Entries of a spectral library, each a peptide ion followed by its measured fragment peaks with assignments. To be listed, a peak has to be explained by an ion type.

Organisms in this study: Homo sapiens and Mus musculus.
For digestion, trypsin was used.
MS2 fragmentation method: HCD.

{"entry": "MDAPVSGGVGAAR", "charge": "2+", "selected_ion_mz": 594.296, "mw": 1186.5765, "mz": [175.1191, 219.0803, 228.1335, 246.1553, 247.0745, 284.1607, 318.1119, 374.2150, 435.7431, 471.2612, 497.2733, 530.3028, 587.3284, 674.3610, 773.4249, 870.4788, 941.5141], "int": [7, 8, 5, 4, 36, 9, 18, 7, 48, 8, 5, 8, 24, 100, 35, 66, 13], "annotation": ["y1", "a2", "internal VGA", "y2", "b2", "internal PVS", "b3", "y4", "y10++", "y11++", "internal PVSGGV", "y6", "y7", "y8", "y9", "y10", "y11"]}
Chance of being right: 99%

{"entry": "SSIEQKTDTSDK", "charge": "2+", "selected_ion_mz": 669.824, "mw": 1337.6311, "mz": [129.1027, 130.0865, 147.0766, 147.1128, 175.0710, 262.1397, 270.1459, 349.1722, 417.1977, 450.2193, 517.2466, 526.2498, 565.2484, 582.7874, 626.3065, 660.8190, 666.3015, 794.3884, 889.4210, 904.4290, 922.4574, 1033.4825, 1051.4972], "int": [52, 23, 21, 42, 21, 20, 79, 15, 33, 53, 37, 21, 34, 78, 27, 47, 85, 96, 52, 19, 64, 43, 100], "annotation": ["y1-H2O", "y1-NH3", "a2", "y1", "b2", "y2", "b3-H2O", "y3", "b4", "y4", "y9-H2O++", "y9++", "y5", "y10++", "y11++", "precursor-H2O++", "y6", "y7", "b8", "y8-H2O", "y8", "y9-H2O", "y9"]}
Chance of being right: 99%

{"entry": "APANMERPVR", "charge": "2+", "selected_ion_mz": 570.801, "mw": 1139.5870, "mz": [141.1018, 169.0971, 175.1188, 197.1286, 222.1252, 240.1340, 283.1396, 354.1769, 371.2395, 486.7553, 510.3121, 526.7679, 527.3414, 535.2819, 561.7938, 562.2880, 614.2583, 639.3555, 787.4161, 867.4194, 884.4413, 901.4673, 955.4766, 966.4780, 972.5021], "int": [41, 49, 96, 11, 9, 23, 12, 12, 30, 15, 11, 58, 15, 71, 51, 100, 10, 25, 11, 13, 39, 11, 54, 44, 13], "annotation": ["a2", "b2", "y1", "internal PV", "b3-H2O", "b3", "internal PAN", "b4", "y3", "y8++", "y4-NH3", "y9-NH3++", "y4", "y9++", "precursor-H2O++", "precursor-NH3++", "b6", "y5-NH3", "y6", "b8", "y7-NH3", "y7", "y8-NH3", "b9", "y8"]}
Chance of being right: 99%